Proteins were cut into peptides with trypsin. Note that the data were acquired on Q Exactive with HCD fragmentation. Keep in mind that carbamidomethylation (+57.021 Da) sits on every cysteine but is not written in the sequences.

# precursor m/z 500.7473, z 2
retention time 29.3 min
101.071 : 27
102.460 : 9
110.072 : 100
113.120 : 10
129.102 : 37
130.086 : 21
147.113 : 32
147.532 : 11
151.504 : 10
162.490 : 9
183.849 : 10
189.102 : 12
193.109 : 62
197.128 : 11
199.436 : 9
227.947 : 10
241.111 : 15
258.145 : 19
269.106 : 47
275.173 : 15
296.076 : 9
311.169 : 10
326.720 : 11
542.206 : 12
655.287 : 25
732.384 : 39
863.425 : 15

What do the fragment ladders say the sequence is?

The 2+ precursor ion, m/z 500.7473, has neutral mass 999.480 Da.

y series read C-terminus first; origin at water plus a proton (19.018):
y1 147.113: +128.095 = K
y2 275.173: +128.060 = Q
y? 732.384: +457.211 = a gap, left open
y? 863.425: +131.041 = M
Step from the last y ion to MH+: 137.06 = H

In the b series, reading runs from the N-terminus and begins at a proton (1.007):
b2 269.106: +268.099 = possibly H + M
b? 542.206: +273.100 = possibly C(+57.02) + L/I, or S + W
b? 655.287: +113.081 = L/I
How far from the last b ion to MH+ minus water? 327.19 = a gap, left open

Across the two ladders, b 655.287 to the complement of y 275.173: 71.03 = A

These singly charged ions give only part of the sequence: HM(273.100 Da)LAQK. L is written for L/I.

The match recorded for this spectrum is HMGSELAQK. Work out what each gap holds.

Gap 273.100 -> GSE (273.096)
Its calculated mass is 999.481 Da, and the precursor gives 999.480.

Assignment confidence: 0.99
Peaks accounted for: 101.071 is imm. Q, 110.072 is imm. H, 129.102 is y1-H2O, 130.086 is y1-NH3, 147.113 is y1, 241.111 is a2, 258.145 is y2-NH3, 269.106 is b2, 275.173 is y2, 542.206 is b5, 655.287 is b6, 732.384 is y7, 863.425 is y8